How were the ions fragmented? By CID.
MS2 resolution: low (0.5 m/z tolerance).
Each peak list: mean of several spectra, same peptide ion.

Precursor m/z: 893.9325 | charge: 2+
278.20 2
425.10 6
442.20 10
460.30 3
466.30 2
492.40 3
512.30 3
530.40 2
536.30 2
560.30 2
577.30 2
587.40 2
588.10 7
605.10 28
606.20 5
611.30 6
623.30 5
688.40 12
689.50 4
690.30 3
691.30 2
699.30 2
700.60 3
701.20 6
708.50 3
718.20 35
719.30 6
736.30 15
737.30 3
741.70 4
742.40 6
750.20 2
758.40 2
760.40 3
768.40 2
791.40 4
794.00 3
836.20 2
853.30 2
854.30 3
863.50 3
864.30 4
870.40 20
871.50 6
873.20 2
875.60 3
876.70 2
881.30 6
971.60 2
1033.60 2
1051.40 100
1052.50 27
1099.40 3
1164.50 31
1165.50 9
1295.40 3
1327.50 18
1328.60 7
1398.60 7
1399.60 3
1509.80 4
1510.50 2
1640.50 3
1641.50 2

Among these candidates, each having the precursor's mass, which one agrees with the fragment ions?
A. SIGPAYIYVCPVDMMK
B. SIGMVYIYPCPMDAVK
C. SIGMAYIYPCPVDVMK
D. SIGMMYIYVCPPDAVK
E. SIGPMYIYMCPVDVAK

SIGMAYIYPCPVDVMK, labeled C. For the b and y ions, the match counts are 6 for A, 4 for B, 16 for C, 3 for D and 2 for E.

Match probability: 0.99
Matched peaks: y2 278.20 | y6 688.40 | y7 791.40 | y9 1051.40 | y10 1164.50 | y11 1327.50 | y12 1398.60 | y14 2+ 794.00 | b5 460.30 | b6 623.30 | b7 736.30 | b10 1099.40 | b12 1295.40 | b14 1509.80 | b15 1640.50 | y8-H2O 870.40 | b5-H2O 442.20 | b6-H2O 605.10 | b7-H2O 718.20 | b8-H2O 881.30 | b6-H2O isotope 606.20 | y6 isotope 689.50 | b7-H2O isotope 719.30 | b7 isotope 737.30 | y8-H2O isotope 871.50 | y9 isotope 1052.50 | y10 isotope 1165.50 | y11 isotope 1328.60 | y12 isotope 1399.60 | b15 isotope 1641.50